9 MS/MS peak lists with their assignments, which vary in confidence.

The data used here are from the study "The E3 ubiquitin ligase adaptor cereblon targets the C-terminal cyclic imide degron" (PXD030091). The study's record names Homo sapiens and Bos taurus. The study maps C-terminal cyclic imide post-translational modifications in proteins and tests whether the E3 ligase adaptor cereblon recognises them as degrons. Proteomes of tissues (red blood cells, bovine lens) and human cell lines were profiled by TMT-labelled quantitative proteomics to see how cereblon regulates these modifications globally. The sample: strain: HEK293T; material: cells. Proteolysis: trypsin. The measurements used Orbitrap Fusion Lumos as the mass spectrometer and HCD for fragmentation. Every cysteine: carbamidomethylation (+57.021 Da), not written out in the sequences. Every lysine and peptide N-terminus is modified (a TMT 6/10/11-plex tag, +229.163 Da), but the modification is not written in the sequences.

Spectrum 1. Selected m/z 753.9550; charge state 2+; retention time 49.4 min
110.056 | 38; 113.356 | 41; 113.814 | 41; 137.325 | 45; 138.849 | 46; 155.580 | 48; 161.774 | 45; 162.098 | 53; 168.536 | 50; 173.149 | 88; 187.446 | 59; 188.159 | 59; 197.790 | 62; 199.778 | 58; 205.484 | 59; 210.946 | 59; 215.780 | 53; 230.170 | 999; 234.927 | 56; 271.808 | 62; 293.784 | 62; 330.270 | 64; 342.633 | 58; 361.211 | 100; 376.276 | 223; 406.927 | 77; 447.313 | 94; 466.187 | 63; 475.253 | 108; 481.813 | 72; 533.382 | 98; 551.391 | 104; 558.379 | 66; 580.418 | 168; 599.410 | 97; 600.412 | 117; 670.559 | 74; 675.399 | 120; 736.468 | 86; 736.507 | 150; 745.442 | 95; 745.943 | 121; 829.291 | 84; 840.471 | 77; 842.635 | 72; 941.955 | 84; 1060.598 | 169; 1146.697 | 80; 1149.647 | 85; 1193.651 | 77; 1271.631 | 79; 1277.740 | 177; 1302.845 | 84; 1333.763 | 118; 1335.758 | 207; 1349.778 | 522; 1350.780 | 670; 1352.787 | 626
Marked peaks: 376.28 is y1 +K, 447.31 is y2 +A, 675.40 is y4 +NN, 1146.70 is y6 +NK, 361.21 is b1 +M, 475.25 is b2 +N, 1060.60 is b5 +KNN, 745.44 is prec-17^2+, 230.17 is tag ion, 745.94 is prec-17^2+ isotope
Possible sequences: {"MNKNNAK": "90%"}
Formula: C56[13C]12H118N15[15N]3O17S | Intensity explained: 28% | Backbone bonds with an ion: 5 of 6

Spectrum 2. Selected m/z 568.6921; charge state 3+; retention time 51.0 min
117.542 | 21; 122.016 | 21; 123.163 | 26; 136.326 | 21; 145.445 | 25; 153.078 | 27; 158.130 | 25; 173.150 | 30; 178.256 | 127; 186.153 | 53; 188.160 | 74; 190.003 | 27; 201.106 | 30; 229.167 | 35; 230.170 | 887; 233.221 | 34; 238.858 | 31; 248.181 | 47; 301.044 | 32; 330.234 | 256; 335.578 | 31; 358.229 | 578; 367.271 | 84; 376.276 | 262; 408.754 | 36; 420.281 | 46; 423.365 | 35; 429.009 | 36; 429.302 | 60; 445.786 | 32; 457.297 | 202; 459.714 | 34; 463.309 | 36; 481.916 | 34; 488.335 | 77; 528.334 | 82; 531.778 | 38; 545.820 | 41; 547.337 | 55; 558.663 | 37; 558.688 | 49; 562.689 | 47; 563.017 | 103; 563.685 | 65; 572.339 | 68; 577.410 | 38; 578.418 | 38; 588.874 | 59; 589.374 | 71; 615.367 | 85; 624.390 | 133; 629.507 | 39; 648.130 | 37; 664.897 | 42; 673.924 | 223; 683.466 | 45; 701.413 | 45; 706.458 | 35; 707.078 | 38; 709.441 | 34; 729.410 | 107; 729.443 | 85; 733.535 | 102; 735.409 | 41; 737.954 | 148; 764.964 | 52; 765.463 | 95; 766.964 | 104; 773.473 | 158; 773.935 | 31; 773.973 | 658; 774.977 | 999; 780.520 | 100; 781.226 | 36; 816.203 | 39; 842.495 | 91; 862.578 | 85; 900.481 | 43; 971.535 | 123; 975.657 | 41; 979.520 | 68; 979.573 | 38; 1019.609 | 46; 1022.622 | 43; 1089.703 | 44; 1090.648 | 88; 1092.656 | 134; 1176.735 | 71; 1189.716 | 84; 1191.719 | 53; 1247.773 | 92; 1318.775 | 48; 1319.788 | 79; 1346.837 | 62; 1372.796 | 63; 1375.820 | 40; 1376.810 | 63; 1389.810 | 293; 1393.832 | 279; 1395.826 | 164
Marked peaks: 376.28 is y1 +K, 733.54 is y2 +K, 367.27 is y2^2+, 862.58 is y3 +E, 975.66 is y4 +L, 488.34 is y4^2+, 1089.70 is y5 +N, 1176.74 is y6 +S, 588.87 is y6^2+, 1247.77 is y7 +A, 624.39 is y7^2+, 1346.84 is y8 +V, 673.92 is y8^2+, 358.23 is b1 +Q, 457.30 is b2 +V, 528.33 is b3 +A, 615.37 is b4 +S, 729.41 is b5 +N, 842.50 is b6 +L, 971.54 is b7 +E, 664.90 is b8^2+ +K, 330.23 is a1, 429.30 is a2, 701.41 is a5, 562.69 is prec-18^3+, 563.02 is prec-17^3+, 230.17 is tag ion, 589.37 is y6^2+ isotope
Possible sequences: {"QVASNLEKK": "99%"}
Formula: C67[13C]12H137N16[15N]3O21 | Intensity explained: 41% | Backbone bonds with an ion: 8 of 8 | Source protein: Myosin-10 (MYH10, P35580) | Position in protein: 1441-1449

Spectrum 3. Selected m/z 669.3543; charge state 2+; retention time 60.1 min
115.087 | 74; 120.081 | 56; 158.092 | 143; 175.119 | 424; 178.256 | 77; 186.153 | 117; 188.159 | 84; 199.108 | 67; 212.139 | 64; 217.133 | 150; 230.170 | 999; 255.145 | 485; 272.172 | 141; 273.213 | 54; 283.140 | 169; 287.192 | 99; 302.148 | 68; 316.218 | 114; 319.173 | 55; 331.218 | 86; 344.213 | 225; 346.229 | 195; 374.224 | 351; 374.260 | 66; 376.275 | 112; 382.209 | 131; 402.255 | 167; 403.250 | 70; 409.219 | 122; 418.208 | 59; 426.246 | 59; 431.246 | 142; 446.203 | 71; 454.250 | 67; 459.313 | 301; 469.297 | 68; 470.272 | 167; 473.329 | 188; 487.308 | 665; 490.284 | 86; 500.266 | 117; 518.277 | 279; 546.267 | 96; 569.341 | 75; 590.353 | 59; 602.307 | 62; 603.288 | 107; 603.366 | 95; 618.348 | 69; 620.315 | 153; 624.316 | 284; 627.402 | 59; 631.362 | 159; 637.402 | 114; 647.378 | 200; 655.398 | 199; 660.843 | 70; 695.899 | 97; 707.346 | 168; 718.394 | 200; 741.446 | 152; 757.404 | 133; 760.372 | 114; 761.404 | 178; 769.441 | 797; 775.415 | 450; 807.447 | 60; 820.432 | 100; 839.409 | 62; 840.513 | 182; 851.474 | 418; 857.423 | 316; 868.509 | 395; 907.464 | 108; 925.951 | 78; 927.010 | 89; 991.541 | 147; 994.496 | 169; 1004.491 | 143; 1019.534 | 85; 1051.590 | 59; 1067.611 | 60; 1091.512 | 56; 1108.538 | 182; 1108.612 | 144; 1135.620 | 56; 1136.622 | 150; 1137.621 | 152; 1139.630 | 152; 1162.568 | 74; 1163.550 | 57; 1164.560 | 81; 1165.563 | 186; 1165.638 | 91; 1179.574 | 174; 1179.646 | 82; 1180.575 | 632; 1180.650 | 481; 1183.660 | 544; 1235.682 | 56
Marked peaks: 175.12 is y1 +R, 319.17 is y3 +GS, 620.32 is y6 +GPF, 707.35 is y7 +S, 820.43 is y8 +I, 907.46 is y9 +S, 994.50 is y10 +S, 344.21 is b1 +N, 431.25 is b2 +S, 518.28 is b3 +S, 631.36 is b4 +I, 718.39 is b5 +S, 775.42 is b6 +G, 1019.53 is b8 +PF, 158.09 is y1-17, 302.15 is y3-17, 546.27 is y5-17, 602.31 is y6-18, 603.29 is y6-17, 500.27 is b3-18, 757.40 is b6-18, 316.22 is a1, 403.25 is a2, 490.28 is a3, 603.37 is a4, 991.54 is a8, 660.84 is prec-17^2+, 120.08 is Imm-F, 230.17 is tag ion
Possible sequences: {"NSSISGPFGSR": "99%"}
Formula: C54[13C]4H93N16[15N]O19 | Intensity explained: 30% | Backbone bonds with an ion: 8 of 10 | Source protein: Periodic tryptophan protein 1 homolog (PWP1, Q13610) | Position in protein: 483-493

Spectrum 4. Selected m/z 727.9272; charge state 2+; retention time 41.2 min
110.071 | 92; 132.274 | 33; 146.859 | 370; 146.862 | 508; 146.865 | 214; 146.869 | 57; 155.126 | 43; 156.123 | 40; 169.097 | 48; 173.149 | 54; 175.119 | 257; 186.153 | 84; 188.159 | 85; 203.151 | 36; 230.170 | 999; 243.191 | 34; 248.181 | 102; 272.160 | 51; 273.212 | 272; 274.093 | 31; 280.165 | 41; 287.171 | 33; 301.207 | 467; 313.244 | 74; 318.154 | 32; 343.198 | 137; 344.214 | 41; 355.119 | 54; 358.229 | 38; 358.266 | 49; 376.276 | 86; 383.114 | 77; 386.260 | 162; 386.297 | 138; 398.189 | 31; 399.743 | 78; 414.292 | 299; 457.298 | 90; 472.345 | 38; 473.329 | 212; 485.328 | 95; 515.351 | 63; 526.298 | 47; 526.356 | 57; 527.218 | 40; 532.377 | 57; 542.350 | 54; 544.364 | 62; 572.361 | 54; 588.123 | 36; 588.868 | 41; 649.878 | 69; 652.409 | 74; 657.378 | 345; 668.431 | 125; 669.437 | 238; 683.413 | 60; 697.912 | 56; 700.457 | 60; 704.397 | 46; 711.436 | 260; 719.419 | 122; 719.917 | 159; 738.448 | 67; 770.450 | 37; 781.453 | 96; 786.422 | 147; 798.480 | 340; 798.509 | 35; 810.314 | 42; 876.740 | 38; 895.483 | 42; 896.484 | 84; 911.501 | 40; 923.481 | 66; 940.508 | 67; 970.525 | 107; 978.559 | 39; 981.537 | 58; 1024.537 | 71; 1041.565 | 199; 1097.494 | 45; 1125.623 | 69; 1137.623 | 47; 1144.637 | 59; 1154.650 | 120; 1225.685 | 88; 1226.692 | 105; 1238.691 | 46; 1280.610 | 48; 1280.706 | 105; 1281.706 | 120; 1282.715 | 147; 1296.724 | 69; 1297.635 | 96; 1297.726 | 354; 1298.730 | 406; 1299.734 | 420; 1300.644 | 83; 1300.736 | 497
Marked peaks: 175.12 is y1 +R, 532.38 is y2 +K, 669.44 is y3 +H, 798.48 is y4 +E, 399.74 is y4^2+, 970.53 is y6 +GD, 1041.57 is y7 +A, 1154.65 is y8 +I, 301.21 is b1 +A, 414.29 is b2 +I, 485.33 is b3 +A, 542.35 is b4 +G, 657.38 is b5 +D, 786.42 is b6 +E, 923.48 is b7 +H, 515.35 is y2-17, 652.41 is y3-17, 781.45 is y4-17, 896.48 is y5-17, 1024.54 is y7-17, 1137.62 is y8-17, 273.21 is a1, 386.30 is a2, 895.48 is a7, 719.42 is prec-17^2+, 110.07 is Imm-H, 230.17 is tag ion, 719.92 is prec-17^2+ isotope
Possible sequences: {"AIAGDEHKR": "99%"}
Formula: C57[13C]8H109N17[15N]2O18 | Intensity explained: 42% | Backbone bonds with an ion: 8 of 8

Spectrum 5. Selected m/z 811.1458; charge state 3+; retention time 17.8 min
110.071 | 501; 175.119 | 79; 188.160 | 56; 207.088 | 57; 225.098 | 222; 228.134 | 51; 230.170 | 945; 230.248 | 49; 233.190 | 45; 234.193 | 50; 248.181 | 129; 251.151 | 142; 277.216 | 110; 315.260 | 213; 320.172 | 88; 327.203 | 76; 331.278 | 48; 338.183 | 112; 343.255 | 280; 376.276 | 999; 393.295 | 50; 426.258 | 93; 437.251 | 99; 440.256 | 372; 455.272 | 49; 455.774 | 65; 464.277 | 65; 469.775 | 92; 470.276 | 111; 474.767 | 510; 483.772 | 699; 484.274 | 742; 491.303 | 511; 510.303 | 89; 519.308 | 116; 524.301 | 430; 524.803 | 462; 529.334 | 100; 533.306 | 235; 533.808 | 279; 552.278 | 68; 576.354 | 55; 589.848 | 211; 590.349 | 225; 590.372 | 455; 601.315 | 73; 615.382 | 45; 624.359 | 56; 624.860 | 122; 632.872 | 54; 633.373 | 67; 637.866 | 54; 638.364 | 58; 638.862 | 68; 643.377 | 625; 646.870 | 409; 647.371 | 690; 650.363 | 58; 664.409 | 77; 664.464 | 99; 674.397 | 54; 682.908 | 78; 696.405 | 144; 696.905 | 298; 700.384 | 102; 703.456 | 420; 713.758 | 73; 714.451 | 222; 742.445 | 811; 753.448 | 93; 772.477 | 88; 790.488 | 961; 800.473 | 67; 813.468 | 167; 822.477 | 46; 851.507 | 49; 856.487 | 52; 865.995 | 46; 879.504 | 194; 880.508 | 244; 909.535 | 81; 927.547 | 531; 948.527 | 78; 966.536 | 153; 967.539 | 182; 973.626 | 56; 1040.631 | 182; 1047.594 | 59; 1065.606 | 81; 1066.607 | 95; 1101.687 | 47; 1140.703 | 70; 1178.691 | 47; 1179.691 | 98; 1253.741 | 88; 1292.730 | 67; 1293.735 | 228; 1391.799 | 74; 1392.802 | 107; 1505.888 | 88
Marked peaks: 376.28 is y1 +K, 491.30 is y2 +D, 590.37 is y3 +V, 703.46 is y4 +L, 790.49 is y5 +S, 927.55 is y6 +H, 464.28 is y6^2+, 1040.63 is y7 +L, 1253.74 is y9 +NV, 343.26 is b1 +I, 529.33 is b2 +W, 643.38 is b3 +N, 742.45 is b4 +V, 879.50 is b5 +H, 440.26 is b5^2+, 966.54 is b6 +S, 483.77 is b6^2+, 1065.61 is b7 +V, 533.31 is b7^2+, 1178.69 is b8 +L, 589.85 is b8^2+, 1292.73 is b9 +N, 646.87 is b9^2+, 1391.80 is b10 +V, 696.41 is b10^2+, 772.48 is y5-18, 909.54 is y6-18, 455.27 is y6-18^2+, 948.53 is b6-18, 474.77 is b6-18^2+, 1047.59 is b7-18, 524.30 is b7-18^2+, 637.87 is b9-18^2+, 315.26 is a1, 615.38 is a3, 714.45 is a4, 851.51 is a5, 207.09 is int HS-18, 225.10 is int HS, 228.13 is int LN, 251.15 is int LH, 320.17 is int LHS-18, 327.20 is int VLN, 338.18 is int LHS, 437.25 is int HSVL, 110.07 is Imm-H, 230.17 is tag ion, 484.27 is b6^2+ isotope, 524.80 is b7-18^2+ isotope, 533.81 is b7^2+ isotope, 590.35 is b8^2+ isotope, 638.36 is b9-18^2+ isotope, 638.86 is b9-18^2+ 2nd isotope, 967.54 is b6 isotope, 1066.61 is b7 isotope, 1392.80 is b10 isotope
Possible sequences: {"IWNVHSVLNVLHSLVDK": "99%"}
Formula: C107[13C]8H185N27[15N]2O28 | Intensity explained: 77% | Backbone bonds with an ion: 16 of 16

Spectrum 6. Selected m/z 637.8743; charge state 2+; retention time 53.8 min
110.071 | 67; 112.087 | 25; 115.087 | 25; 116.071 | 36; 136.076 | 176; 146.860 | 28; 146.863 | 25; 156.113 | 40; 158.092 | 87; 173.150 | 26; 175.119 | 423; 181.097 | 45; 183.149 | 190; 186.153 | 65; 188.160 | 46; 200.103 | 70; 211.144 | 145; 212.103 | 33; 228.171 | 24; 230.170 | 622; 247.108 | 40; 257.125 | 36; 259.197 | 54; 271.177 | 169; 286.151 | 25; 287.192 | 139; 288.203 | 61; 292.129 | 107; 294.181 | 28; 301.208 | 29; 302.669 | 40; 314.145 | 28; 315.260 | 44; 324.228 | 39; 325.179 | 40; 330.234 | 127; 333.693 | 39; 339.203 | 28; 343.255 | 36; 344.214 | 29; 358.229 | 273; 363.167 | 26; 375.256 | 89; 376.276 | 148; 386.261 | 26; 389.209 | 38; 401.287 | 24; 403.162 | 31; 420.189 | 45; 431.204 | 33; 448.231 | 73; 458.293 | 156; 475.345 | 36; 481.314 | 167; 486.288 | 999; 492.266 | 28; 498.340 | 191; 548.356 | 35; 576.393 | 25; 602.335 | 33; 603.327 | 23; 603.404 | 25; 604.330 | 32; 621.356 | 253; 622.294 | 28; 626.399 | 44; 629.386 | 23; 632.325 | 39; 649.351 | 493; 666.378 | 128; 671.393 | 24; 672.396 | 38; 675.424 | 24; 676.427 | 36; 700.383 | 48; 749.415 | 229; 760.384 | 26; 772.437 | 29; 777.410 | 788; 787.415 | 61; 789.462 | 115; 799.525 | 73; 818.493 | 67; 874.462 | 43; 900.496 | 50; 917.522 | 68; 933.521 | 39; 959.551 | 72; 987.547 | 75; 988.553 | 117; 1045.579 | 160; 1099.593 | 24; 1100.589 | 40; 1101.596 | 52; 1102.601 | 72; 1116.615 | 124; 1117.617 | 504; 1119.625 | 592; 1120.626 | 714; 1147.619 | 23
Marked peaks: 175.12 is y1 +R, 288.20 is y2 +L, 401.29 is y3 +I, 498.34 is y4 +P, 626.40 is y5 +Q, 789.46 is y6 +Y, 917.52 is y7 +Q, 988.55 is y8 +A, 287.19 is b1 +G, 358.23 is b2 +A, 486.29 is b3 +Q, 649.35 is b4 +Y, 777.41 is b5 +Q, 874.46 is b6 +P, 987.55 is b7 +I, 158.09 is y1-17, 271.18 is y2-17, 481.31 is y4-17, 772.44 is y6-17, 900.50 is y7-17, 632.33 is b4-17, 760.38 is b5-17, 259.20 is a1, 330.23 is a2, 458.29 is a3, 621.36 is a4, 749.42 is a5, 959.55 is a7, 183.15 is int PI-28, 200.10 is int AQ, 211.14 is int PI, 292.13 is int QY, 324.23 is int PIL, 339.20 is int QPI, 363.17 is int AQY, 420.19 is int QYQ, 112.09 is Imm-R-17, 136.08 is Imm-Y, 230.17 is tag ion
Possible sequences: {"GAQYQPILR": "99%"}
Formula: C55[13C]4H96N15[15N]O15 | Intensity explained: 60% | Backbone bonds with an ion: 8 of 8 | Source protein: DNA (cytosine-5)-methyltransferase 1 (DNMT1, P26358) | Position in protein: 1402-1410

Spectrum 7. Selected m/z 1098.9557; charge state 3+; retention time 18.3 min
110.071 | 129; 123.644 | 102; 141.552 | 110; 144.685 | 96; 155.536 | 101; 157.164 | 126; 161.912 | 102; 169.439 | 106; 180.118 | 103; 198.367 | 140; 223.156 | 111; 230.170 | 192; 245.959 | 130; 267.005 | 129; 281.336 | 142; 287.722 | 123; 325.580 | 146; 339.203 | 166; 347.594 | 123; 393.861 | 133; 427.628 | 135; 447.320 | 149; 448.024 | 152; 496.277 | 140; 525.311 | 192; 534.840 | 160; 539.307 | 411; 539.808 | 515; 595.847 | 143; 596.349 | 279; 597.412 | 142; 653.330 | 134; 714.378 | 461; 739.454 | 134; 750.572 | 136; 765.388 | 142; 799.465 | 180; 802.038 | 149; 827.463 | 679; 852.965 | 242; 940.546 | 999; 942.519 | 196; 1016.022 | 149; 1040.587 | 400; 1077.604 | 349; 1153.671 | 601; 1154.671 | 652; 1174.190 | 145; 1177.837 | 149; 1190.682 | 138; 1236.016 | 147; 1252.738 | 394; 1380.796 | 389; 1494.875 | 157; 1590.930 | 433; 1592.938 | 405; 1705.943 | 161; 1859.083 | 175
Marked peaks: 1040.59 is y10, 1153.67 is y11 +L, 1252.74 is y12 +V, 1380.80 is y13 +Q, 714.38 is b4, 827.46 is b5 +I, 940.55 is b6 +I, 1077.60 is b7 +H, 539.31 is b7^2+, 1190.68 is b8 +L, 595.85 is b8^2+, 852.97 is b13^2+, 799.47 is a5, 339.20 is int PLQ, 110.07 is Imm-H, 230.17 is tag ion, 539.81 is b7^2+ isotope, 1154.67 is y11 isotope
Possible sequences: {"HAFEIIHLLTGENPLQVLVNAIINSGPR": "90%"}
Formula: C147[13C]4H245N40[15N]O41 | Intensity explained: 53% | Backbone bonds with an ion: 10 of 27

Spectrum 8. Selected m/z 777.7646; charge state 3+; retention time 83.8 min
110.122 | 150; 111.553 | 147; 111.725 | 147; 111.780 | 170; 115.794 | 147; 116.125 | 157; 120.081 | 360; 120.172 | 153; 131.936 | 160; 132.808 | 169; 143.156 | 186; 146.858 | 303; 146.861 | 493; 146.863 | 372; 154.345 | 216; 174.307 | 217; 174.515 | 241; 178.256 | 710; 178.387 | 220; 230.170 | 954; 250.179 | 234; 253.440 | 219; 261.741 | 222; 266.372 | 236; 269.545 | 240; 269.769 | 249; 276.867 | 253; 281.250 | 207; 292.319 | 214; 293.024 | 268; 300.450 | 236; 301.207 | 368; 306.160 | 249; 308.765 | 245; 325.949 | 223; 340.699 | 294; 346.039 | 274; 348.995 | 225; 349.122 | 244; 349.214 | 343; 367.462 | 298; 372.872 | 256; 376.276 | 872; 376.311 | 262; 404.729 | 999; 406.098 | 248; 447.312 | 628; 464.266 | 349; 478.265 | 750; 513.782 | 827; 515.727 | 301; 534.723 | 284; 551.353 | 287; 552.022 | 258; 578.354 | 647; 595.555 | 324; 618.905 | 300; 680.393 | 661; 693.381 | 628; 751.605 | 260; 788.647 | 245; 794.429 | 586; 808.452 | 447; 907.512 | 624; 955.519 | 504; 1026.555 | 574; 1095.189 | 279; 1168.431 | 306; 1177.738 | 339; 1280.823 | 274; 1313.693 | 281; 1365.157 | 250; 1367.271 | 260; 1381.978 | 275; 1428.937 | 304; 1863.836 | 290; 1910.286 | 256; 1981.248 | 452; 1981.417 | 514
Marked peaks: 376.28 is y1 +K, 447.31 is y2 +A, 578.35 is y3 +M, 693.38 is y4 +D, 794.43 is y5 +T, 907.51 is y6 +I, 551.35 is b3 +HLA, 680.39 is b4 +E, 340.70 is b4^2+, 808.45 is b5 +Q, 404.73 is b5^2+, 955.52 is b6 +F, 478.27 is b6^2+, 1026.56 is b7 +A, 513.78 is b7^2+, 120.08 is Imm-F, 230.17 is tag ion
Possible sequences: {"HLAEQFAVGEIITDMAK": "99%"}
Formula: C99[13C]8H173N23[15N]2O30S | Intensity explained: 39% | Backbone bonds with an ion: 11 of 16 | Source protein: Serine/threonine-protein kinase VRK1 (VRK1, Q99986) | Position in protein: 18-34

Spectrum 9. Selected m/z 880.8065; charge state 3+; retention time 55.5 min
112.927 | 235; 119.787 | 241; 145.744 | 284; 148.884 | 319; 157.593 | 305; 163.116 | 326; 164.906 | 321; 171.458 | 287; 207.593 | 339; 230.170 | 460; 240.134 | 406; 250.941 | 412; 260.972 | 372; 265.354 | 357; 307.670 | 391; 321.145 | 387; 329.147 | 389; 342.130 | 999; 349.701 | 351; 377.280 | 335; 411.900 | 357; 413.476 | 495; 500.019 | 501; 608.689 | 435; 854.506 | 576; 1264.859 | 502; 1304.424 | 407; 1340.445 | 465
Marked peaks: none
Possible sequences: unidentified